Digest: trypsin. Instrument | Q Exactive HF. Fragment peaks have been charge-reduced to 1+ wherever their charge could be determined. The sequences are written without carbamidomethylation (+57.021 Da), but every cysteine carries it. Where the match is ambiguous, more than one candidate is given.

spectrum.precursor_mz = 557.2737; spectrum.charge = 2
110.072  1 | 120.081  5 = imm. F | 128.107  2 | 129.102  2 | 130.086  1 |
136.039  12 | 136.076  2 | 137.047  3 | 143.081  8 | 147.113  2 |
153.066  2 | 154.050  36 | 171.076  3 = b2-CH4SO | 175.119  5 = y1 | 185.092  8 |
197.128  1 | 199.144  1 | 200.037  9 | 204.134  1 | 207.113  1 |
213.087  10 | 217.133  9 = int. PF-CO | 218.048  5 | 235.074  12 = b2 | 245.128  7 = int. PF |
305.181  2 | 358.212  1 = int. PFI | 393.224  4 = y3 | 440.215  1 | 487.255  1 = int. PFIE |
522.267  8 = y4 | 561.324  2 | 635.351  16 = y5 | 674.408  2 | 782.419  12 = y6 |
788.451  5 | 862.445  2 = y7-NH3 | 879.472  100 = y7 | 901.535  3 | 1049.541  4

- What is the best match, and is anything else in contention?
  SM[Oxidation]PFIEAFR - 0.99

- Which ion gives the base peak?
  The signal at m/z 879.472 corresponds to y7, namely the last 7 residues (PFIEAFR), charge 1+.

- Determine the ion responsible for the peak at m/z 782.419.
  m/z 782.419 is y6: the last 6 residues (FIEAFR), charge 1+.